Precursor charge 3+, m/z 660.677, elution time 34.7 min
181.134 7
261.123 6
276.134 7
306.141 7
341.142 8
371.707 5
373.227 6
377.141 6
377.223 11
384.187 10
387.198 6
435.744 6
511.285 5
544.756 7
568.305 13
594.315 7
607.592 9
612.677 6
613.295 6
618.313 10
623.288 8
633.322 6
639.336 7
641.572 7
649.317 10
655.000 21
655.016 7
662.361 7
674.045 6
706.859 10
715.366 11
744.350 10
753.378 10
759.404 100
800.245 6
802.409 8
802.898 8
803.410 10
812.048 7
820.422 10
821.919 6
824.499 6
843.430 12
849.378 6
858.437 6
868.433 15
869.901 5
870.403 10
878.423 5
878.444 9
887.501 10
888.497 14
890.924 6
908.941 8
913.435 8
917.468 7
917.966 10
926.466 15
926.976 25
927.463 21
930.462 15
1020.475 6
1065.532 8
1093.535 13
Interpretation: KPDQVFQSYKPGEVMVK
P(correct): 0.99
Other candidates: nothing close
Mods: none
Molecular formula: C90H142N22O26S
Bonds covered: 11 of 16
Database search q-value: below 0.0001
From protein: Ubiquitin carboxyl-terminal hydrolase 47 (USP47, Q96K76)
Residues the ladder does not order: P2-D3, Q4-V5, G12-V14, M15-V16
Peak labels: 276.134 (int(FQ)) | 341.142 (int(PDQ)) | 377.223 (y_3) | 435.744 (y_8-NH3²⁺) | 568.305 (b_5) | 613.295 (int(PGEVMV)) | 633.322 (y_11²⁺) | 655.000 (p-NH3³⁺) | 662.361 (y_6) | 706.859 (y_12²⁺) | 715.366 (b_6) | 744.350 (b_13-NH3²⁺) | 759.404 (y_7) | 802.409 (b_14²⁺) | 820.422 (y_14²⁺) | 843.430 (b_7) | 887.501 (y_8) | 908.941 (b_16-NH3²⁺) | 913.435 (b_8-NH3) | 917.468 (b_16²⁺) | 917.966 (y_16-NH3²⁺) | 926.466 (y_16²⁺) | 926.976 (y_16²⁺ iso1) | 930.462 (b_8) | 1065.532 (a_9) | 1093.535 (b_9)

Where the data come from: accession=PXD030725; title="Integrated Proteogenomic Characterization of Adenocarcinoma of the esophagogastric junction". The biological source of the sample is Homo sapiens. The enzyme used for digestion was trypsin. Acquisition was done on autoflex.